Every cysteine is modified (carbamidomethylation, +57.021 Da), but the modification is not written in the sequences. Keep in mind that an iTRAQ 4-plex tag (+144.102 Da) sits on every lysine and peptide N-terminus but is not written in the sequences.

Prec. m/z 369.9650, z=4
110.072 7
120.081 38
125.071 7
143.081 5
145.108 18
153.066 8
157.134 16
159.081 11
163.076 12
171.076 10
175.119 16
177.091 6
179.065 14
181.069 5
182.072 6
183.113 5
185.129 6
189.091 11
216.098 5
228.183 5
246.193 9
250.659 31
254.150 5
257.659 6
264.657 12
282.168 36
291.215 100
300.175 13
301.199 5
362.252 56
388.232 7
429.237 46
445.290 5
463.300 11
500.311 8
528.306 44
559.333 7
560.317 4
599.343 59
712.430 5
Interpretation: HFVALSTNTAK (prob. 99%)
Mods: only the fixed ones; Formula: C61[13C]6H109N17[15N]2O18; Monoisotopic mass: 1475.8340 Da; Error: -2.1 ppm; Matched intensity: 73%; Bonds covered: 8 of 10; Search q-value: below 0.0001
Peak assignments: H immonium at 110.072, F immonium at 120.081, tag ion at 145.108, internal-AL-CO at 157.134, internal-AL at 185.129, internal-TN at 216.098, b3++ at 264.657, b1 at 282.168, y1 at 291.215, b4++ at 300.175, y2 at 362.252, b2 at 429.237, y3-H2O at 445.290, y3 at 463.300, a3 at 500.311, b3 at 528.306, y4-H2O at 559.333, y4-NH3 at 560.317, b4 at 599.343, b5 at 712.430

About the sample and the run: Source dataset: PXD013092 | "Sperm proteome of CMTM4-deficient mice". The origin of the sample is Mus musculus. Sample details: material: sperm; itraq mix: Cmtm4 knockout and wild type. The sample was digested using trypsin. Run on Q Exactive.